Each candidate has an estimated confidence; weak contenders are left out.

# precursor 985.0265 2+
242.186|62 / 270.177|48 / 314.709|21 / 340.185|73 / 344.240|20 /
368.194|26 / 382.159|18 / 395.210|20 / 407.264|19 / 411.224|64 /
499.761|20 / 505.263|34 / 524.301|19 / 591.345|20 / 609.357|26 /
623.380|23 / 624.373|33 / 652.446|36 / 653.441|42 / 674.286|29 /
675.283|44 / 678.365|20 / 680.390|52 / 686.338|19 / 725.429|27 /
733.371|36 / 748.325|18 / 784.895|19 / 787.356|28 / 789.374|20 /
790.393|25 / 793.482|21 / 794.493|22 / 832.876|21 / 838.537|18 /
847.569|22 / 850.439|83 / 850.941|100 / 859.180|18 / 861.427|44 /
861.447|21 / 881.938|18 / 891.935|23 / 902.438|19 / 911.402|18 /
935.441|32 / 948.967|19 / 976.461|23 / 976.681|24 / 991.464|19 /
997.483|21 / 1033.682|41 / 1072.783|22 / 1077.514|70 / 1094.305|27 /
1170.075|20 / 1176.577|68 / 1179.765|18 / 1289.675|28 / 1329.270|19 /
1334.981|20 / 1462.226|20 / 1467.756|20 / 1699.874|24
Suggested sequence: [Carbamidomethyl]-VLPLEALVTDAGEVTEAGK
Estimated confidence: 65%
Assigned peaks:
242.186: a2+
270.177: b2+
340.185: internal PLE
411.224: internal PLEA
505.263: y5+
591.345: b5-H2O+
609.357: b5+
623.380: internal PLEALV
680.390: b6+
733.371: y7+
790.393: y8+
793.482: b7+
850.439: y17++
850.941: y17++ M+1
861.427: y9+
976.461: y10+
1077.514: y11+
1176.577: y12+
1289.675: y13+
1699.874: y17+

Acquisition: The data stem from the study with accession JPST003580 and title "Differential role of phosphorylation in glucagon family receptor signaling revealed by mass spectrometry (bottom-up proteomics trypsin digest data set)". The sample originates from Homo sapiens. Recorded for this sample: strain: FreeStyle 293-F; material: cells; treatment: vehicle (DMSO); time: 10 min. Digestion of the proteins employed trypsin.